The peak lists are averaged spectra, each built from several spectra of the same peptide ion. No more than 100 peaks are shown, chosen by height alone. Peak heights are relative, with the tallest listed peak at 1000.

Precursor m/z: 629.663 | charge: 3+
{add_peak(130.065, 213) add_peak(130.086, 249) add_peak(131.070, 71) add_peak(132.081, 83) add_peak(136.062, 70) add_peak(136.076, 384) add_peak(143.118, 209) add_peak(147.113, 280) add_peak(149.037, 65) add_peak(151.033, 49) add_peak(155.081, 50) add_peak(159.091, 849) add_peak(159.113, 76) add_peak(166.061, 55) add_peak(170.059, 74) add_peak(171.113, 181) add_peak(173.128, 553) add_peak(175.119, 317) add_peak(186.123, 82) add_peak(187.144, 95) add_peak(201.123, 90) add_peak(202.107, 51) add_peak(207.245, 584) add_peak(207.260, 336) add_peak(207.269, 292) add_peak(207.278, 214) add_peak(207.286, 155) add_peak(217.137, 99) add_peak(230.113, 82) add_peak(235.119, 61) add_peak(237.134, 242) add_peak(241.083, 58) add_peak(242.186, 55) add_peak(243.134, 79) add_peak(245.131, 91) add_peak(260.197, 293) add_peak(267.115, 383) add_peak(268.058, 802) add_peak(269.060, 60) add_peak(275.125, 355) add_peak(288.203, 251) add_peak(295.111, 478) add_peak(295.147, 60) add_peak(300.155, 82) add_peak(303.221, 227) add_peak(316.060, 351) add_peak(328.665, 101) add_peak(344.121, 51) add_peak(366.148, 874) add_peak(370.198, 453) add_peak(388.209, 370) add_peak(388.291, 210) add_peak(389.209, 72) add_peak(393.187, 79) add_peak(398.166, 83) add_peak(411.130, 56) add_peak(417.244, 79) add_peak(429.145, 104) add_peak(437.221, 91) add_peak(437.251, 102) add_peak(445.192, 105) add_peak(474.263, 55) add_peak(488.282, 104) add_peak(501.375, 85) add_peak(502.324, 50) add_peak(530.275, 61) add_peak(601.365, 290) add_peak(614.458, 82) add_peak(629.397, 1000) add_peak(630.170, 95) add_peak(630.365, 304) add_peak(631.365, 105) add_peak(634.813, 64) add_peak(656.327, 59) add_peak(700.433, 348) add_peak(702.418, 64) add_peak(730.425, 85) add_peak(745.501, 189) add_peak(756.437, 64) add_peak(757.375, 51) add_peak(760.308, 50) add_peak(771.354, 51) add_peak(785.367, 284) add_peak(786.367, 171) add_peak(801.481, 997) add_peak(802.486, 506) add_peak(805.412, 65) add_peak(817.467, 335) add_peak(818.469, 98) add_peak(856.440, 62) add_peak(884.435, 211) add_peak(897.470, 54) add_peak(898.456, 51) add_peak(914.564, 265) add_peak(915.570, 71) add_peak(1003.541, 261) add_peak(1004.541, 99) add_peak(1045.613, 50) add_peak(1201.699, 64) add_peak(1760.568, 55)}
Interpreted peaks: immonium W at 159.091, b3-H2O at 370.198, b3 at 388.209, b2 at 275.125, y7 at 817.467, y2 at 260.197, b7 at 785.367, y1 at 147.113, y8 at 1003.541, y1-NH3 at 130.086, b8 at 884.435, b7+i at 786.367, internal SVEE at 445.192, b6²⁺ at 328.665, y8+i at 1004.541, y7+i at 818.469, y3²⁺ at 187.144, y6 at 730.425, internal PNGE at 398.166, b5²⁺ at 300.155, b7²⁺ at 393.187, b4²⁺ at 243.134, b3+i at 389.209, a8 at 856.440, b6 at 656.327, y2-H2O at 242.186, a7 at 757.375, y4 at 502.324
Proposed peptide: HHIPNGEVWSVEEILK
Estimated confidence: 99%
Formula: C86H131N23O25 | Theoretical neutral mass: 1885.9686 Da | Matched intensity: 27% | Cleavages seen: 13 of 15 | Organism: Escherichia coli

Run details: The sample originates from Escherichia coli. The fragments were produced by HCD.